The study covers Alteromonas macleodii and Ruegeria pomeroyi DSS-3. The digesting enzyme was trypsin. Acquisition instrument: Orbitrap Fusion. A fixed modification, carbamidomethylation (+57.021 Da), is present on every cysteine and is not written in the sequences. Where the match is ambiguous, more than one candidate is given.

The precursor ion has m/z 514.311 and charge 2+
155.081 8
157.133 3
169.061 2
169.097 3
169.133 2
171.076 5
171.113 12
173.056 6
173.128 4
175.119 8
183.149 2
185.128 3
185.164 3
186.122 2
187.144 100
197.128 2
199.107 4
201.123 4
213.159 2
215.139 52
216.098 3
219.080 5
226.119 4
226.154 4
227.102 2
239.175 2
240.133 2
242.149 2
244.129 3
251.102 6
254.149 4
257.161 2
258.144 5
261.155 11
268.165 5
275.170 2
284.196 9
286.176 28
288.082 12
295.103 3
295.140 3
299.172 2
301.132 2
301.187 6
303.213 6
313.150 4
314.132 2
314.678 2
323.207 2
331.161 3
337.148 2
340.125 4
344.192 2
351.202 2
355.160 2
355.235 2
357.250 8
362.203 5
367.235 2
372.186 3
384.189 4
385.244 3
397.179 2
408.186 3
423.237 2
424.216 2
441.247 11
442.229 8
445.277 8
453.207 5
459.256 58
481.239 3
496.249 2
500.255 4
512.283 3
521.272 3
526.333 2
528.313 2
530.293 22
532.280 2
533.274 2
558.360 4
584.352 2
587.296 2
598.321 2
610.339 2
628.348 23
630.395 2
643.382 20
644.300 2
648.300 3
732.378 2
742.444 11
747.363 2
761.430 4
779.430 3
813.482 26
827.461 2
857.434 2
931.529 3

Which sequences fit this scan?
TLAVLAPTNK
Chance of being right: 0.99

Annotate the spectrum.
157.133: int. LA-CO
169.097: int. AP
171.113: int. AV
185.128: int. LA
185.164: int. VL-CO
187.144: a2
197.128: b2-H2O
199.107: int. PT
213.159: int. VL
215.139: b2
216.098: int. TN
244.129: y2-NH3
261.155: y2
268.165: b3-H2O
284.196: int. LAV
286.176: b3
295.140: int. PTN-H2O
313.150: int. PTN
344.192: y3-H2O
355.235: int. AVLA
357.250: a4
362.203: y3
367.235: b4-H2O
384.189: int. APTN
385.244: b4
441.247: y4-H2O
442.229: y4-NH3
459.256: y4
512.283: y5-H2O
530.293: y5
643.382: y6
742.444: y7
813.482: y8